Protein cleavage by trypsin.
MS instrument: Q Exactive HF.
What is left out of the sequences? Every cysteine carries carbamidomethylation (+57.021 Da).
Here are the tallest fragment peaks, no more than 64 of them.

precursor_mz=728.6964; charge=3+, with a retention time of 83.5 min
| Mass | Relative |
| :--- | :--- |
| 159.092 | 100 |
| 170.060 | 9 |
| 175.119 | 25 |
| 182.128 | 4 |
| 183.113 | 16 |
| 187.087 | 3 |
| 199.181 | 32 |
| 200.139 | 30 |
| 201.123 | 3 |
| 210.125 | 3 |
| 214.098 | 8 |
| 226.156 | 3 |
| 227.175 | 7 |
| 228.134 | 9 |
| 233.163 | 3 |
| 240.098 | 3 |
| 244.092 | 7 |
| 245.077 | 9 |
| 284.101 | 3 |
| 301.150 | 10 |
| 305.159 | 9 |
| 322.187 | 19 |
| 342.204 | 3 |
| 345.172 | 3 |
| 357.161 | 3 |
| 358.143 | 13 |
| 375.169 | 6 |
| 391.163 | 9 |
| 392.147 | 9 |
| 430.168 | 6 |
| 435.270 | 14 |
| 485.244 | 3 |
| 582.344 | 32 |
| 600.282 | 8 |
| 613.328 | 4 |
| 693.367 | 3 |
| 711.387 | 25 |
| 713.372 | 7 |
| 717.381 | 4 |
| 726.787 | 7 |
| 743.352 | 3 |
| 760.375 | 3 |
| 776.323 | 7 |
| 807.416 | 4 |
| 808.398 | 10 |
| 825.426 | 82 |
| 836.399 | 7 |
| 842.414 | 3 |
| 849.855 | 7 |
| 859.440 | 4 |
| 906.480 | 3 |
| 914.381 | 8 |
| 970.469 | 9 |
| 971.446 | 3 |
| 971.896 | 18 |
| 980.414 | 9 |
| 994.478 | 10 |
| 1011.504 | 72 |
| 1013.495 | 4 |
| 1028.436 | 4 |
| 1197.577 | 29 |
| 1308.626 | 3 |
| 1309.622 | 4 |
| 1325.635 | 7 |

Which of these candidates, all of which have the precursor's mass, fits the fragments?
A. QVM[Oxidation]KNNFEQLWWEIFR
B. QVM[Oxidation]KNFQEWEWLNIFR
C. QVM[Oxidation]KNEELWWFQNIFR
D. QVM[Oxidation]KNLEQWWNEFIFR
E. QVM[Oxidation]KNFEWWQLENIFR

D

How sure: near certain, 99%
Identified fragments: y1 = 175.119; y2 = 322.187; y3 = 435.270; y4 = 582.344; y5 = 711.387; y6 = 825.426; y7 = 1011.504; y8 = 1197.577; y9 = 1325.635; b2 = 228.134; b3 = 375.169; b7 = 859.440; y2-NH3 = 305.159; y5-H2O = 693.367; y6-H2O = 807.416; y6-NH3 = 808.398; y7-NH3 = 994.478; y9-NH3 = 1308.626; b2-H2O = 210.125; b3-H2O = 357.161; b3-NH3 = 358.143; b5-NH3 = 600.282; b6-NH3 = 713.372; b7-NH3 = 842.414; b8-NH3 = 970.469; b8-H2O++ = 485.244; a2 = 200.139; internal NE = 244.092; internal NEF = 391.163; internal WNE = 430.168; imm(W) = 159.092; y9-NH3 iso1 = 1309.622